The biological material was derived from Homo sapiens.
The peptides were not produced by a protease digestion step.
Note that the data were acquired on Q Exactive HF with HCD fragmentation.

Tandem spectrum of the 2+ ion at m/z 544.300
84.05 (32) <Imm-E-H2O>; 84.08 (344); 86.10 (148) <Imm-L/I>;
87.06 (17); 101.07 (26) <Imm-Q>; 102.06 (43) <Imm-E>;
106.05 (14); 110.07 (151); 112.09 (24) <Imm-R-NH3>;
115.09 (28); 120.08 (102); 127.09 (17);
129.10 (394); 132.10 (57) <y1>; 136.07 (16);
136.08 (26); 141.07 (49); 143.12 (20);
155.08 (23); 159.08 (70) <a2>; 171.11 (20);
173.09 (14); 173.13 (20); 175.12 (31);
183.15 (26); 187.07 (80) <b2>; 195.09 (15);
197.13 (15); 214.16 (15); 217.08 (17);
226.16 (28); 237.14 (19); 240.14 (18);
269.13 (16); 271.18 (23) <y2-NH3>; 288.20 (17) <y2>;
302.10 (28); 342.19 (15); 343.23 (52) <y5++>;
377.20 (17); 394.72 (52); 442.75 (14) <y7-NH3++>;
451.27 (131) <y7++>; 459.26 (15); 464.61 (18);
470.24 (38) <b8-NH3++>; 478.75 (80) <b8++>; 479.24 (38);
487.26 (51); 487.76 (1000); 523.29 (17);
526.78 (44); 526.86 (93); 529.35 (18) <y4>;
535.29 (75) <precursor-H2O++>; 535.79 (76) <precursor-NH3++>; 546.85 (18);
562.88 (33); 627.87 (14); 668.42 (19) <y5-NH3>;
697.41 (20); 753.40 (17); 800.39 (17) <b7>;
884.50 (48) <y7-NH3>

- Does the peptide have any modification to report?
  No modifications to list.

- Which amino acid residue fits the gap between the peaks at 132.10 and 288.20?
  The step is 156.10; arginine (R) has residue mass 156.10 and matches it.

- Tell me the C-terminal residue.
  Leucine or isoleucine, i.e. L/I.

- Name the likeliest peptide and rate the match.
  GESERQLRL, almost certain

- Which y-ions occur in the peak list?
  y1, y2, y4, y5 and y7.

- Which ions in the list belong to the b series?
  b2, b7 and b8.

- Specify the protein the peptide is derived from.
  ATPase family AAA domain-containing protein 2B (ATAD2B, Q9ULI0), residues 481 to 489; number of other genes with the same peptide: 1.